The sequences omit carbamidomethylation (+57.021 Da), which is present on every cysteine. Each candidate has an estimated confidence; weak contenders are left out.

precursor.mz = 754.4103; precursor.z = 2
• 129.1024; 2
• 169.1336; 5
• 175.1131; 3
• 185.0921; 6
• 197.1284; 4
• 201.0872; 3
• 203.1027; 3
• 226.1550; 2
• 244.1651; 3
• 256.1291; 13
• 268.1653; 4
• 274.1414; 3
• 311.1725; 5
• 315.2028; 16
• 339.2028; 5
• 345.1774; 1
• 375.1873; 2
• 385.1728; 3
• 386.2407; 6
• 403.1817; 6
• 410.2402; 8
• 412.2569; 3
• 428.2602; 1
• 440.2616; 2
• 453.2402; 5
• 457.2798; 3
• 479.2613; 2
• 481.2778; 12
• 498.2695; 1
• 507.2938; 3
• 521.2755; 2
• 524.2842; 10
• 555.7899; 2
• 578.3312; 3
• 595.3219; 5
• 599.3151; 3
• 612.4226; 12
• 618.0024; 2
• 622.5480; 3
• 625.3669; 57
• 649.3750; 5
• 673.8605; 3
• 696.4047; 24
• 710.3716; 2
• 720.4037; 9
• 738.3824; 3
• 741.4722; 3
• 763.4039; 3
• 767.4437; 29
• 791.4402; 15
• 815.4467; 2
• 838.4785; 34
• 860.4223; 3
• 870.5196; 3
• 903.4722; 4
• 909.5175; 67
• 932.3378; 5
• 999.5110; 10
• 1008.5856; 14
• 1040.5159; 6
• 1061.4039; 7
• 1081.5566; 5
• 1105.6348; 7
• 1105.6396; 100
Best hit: TTAEPVAAAAPAAAPAK
Probability: 98%
Formula: C66H110N18O22; Mass error: +1.2 ppm; Intensity explained: 57%; Backbone bonds with an ion: 12 of 16; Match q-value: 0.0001; Order taken from the database: P11-A12, P15-K17
Interpreted peaks: 909.5175 y11, 625.3669 y7, 838.4785 y10, 767.4437 y9, 696.4047 y8, 315.2028 y3, 1008.5856 y12, 256.1291 b3-H2O, 481.2778 internal-PVAAAA, 410.2402 internal-PVAAA, 1105.6348 y13, 386.2407 y4, 403.1817 b4, 185.0921 b2-H2O, 339.2028 internal-PVAA, 311.1725 internal-AAAP, 169.1336 internal-PV-CO, 197.1284 internal-PV, 268.1653 internal-PVA, 201.0872 internal-AE, 274.1414 b3, 203.1027 b2, 385.1728 b4-H2O, 457.2798 y5, 375.1873 a4, 129.1024 y1-H2O, 479.2613 internal-PAAAPA

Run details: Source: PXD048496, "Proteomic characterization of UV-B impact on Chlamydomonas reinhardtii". The sample was obtained from Chlamydomonas reinhardtii. Experimental condition: material: cells, membrane-enriched pellet; treatment: control (UV-B blocked); time: 16 h; medium: High Salt Medium. Protein digestion was performed with trypsin. The instrument used was Q Exactive HF.